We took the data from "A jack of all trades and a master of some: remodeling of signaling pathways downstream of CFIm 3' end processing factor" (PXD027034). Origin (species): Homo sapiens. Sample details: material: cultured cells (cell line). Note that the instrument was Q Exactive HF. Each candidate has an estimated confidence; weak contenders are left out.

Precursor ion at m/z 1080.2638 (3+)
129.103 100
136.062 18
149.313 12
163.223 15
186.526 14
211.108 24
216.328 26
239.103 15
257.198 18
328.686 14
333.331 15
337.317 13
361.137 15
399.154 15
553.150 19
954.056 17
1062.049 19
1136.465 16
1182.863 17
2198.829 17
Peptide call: no peptide assigned
Observed mass: 3237.770 Da